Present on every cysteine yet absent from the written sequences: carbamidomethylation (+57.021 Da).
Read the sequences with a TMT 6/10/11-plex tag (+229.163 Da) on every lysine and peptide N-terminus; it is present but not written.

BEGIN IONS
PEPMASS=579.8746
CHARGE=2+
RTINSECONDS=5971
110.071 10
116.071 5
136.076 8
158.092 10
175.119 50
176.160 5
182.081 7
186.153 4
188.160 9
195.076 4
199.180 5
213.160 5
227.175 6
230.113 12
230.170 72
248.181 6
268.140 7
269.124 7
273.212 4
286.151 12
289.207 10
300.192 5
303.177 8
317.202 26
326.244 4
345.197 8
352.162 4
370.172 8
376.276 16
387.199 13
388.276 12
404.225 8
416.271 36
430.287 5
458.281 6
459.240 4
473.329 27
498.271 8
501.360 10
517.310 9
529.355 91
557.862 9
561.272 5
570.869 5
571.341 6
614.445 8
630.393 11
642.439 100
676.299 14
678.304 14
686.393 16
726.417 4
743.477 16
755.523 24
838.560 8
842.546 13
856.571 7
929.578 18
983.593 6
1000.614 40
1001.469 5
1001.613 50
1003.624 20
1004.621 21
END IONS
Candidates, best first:
#1 SVLLITQR (confidence 0.50)
#2 SVLLLTQR (confidence 0.50)
Marked peaks for the leading candidate: [(158.092, "y1-NH3"), (175.119, "y1"), (199.180, "internal LL-CO"), (213.160, "internal VL"), (227.175, "internal LL"), (230.113, "internal TQ"), (230.170, "cleaved tag"), (286.151, "y2-NH3"), (289.207, "a1"), (303.177, "y2"), (317.202, "b1"), (326.244, "internal VLL"), (387.199, "y3-NH3"), (388.276, "a2"), (404.225, "y3"), (416.271, "b2"), (501.360, "a3"), (517.310, "y4"), (529.355, "b3"), (570.869, "parent-H2O^2+"), (614.445, "a4"), (630.393, "y5"), (642.439, "b4"), (743.477, "y6"), (755.523, "b5"), (838.560, "b6-H2O"), (842.546, "y7"), (856.571, "b6")]

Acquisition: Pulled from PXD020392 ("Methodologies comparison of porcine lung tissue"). The sample was prepared from Sus scrofa domesticus. Conditions of this sample: material: lung tissue; tmt mix: control and hydrogen sulfide inhalation lung samples; fraction: fraction 4. The peptides result from digestion with trypsin. Acquisition: HCD on Orbitrap Fusion Lumos.